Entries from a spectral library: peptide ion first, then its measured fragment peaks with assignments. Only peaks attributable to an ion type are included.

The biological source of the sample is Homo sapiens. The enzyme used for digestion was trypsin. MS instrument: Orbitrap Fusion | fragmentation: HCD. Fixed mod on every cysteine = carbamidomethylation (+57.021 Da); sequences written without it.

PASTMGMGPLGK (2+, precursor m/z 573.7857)
129.102	100	y1-H2O
130.086	13	y1-NH3
141.102	44	a2
147.113	27	y1
169.097	30	b2
204.134	17	y2
256.130	11	b3
414.273	22	y4
471.294	35	y5
602.338	12	y6
659.359	35	y7
790.396	28	y8
891.442	19	y9
978.476	53	y10
1049.518	28	y11
Posterior probability: 0.99

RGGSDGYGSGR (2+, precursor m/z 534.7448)
136.074	7	immonium Y
157.108	6	y1-H2O
158.092	19	y1-NH3
175.119	25	y1
215.113	9	y2-NH3
456.183	16	b5-NH3
473.210	65	b5
525.742	18	p-H2O++
526.232	100	p-NH3++
530.233	15	b6
596.280	72	y6
665.303	11	a7
693.297	20	b7
711.301	7	y7
750.316	10	b8
837.347	10	b9
855.357	8	y9
912.380	47	y10
Posterior probability: 0.99

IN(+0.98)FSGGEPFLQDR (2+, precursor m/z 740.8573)
120.081	21	immonium F
175.119	13	y1
187.072	2	GE internal
202.083	2	SGG internal
217.098	5	FS-H2O internal
229.118	19	b2
235.108	24	FS internal
245.129	3	PF internal
263.103	7	N(+0.98)F internal
290.147	7	y2
331.125	5	SGGE internal
332.125	5	N(+0.98)FS-H2O internal
348.192	13	a3
350.135	6	N(+0.98)FS internal
358.216	3	PFL internal
376.188	2	b3
388.209	5	y6++
407.157	2	N(+0.98)FSG internal
418.206	8	y3
486.270	2	PFLQ internal
531.290	8	y4
601.299	3	PFLQD internal
678.363	5	y5
706.309	3	b7
757.397	2	y6-H2O
758.386	7	y6-NH3
775.410	100	y6
886.437	2	y7-H2O
904.454	8	y7
961.476	20	y8
1000.482	2	y9-H2O
1018.497	46	y9
1087.518	6	y10-H2O
1105.529	85	y10
1252.597	12	y11
1349.607	2	y12-H2O
1350.599	2	y12-NH3
1367.624	23	y12
Posterior probability: 0.99